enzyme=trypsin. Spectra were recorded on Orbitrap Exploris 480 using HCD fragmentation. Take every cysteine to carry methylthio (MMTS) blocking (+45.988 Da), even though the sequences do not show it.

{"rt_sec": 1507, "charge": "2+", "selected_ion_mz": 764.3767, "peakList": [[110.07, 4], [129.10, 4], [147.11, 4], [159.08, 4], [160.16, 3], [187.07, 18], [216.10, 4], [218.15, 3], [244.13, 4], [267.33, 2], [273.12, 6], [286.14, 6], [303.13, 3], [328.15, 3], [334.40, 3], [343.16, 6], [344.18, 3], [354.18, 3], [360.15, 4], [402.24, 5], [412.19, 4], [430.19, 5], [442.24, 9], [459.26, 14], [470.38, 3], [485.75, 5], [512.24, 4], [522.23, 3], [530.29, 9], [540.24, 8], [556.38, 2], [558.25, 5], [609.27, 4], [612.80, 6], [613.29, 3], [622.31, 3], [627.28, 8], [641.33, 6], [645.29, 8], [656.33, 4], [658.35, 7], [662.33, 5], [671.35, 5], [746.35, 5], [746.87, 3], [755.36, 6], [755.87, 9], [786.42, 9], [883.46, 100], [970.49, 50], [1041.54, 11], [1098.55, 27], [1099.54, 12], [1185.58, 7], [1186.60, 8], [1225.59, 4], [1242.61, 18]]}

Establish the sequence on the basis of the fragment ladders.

The precursor has m/z 764.3767 and charge 2+, which gives a neutral mass of 1526.739 Da.

y series, reading in from the C-terminus, initial value water plus a proton (19.018):
y1 147.11: +128.09 = K
y2 218.15: +71.04 = A
y4 402.24: +184.09 = possibly P + S
y5 459.26: +57.02 = G
y6 530.29: +71.03 = A
y7 658.35: +128.06 = Q
y ion 883.46: +225.11 = possibly P + Q
y ion 970.49: +87.03 = S
y ion 1041.54: +71.05 = A
y ion 1098.55: +57.01 = G
y ion 1185.58: +87.03 = S
y ion 1242.61: +57.03 = G
Going from the last y ion to the whole peptide (MH+): 285.14 = possibly E + R, or V + W

b ions, from the N-terminus, starting at a proton (1.007):
b ion 187.07: +186.06 = possibly W, or A + D, or E + G
b ion 286.14: +99.07 = V
b ion 343.16: +57.02 = G
b ion 430.19: +87.03 = S
b ion 558.25: +128.06 = possibly Q, or A + G
b ion 645.29: +87.04 = S

Result: [gap 186.06]VGSGAS[gap 225.11]QAG[gap 184.09]AK, incomplete where a mass is shown.

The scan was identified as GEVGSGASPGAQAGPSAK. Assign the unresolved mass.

Gap 186.06 -> GE (186.064)
Gap 225.11 -> PGA (225.111)
Gap 184.09 -> PS (184.085)
Its calculated mass is 1526.732 Da, and the precursor gives 1526.739.

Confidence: 99%
Ion assignments: y10 = 883.46, y11 = 970.49, y13 = 1098.55, y15 = 1242.61, b2 = 187.07, y5 = 459.26, y12 = 1041.54, y10(2+) = 442.24, y6 = 530.29, p-NH3(2+) = 755.87, b8 = 645.29, y14 iso1 = 1186.60, b8-H2O = 627.28, b7-H2O = 540.24, y14 = 1185.58, y7 = 658.35, b3 = 286.14, p-H2O(2+) = 755.36, int. GSGA = 273.12, y15-H2O(2+) = 612.80, b4 = 343.16, b5 = 430.19, y11(2+) = 485.75, y16-H2O(2+) = 662.33, b7 = 558.25, y16(2+) = 671.35, y4 = 402.24, b5-H2O = 412.19, int. SGA = 216.10, a2 = 159.08, y1 = 147.11, y1-H2O = 129.10, y15-NH3 = 1225.59, y15-NH3(2+) = 613.29, int. PGAQ = 354.18, y2 = 218.15, int. SGAS = 303.13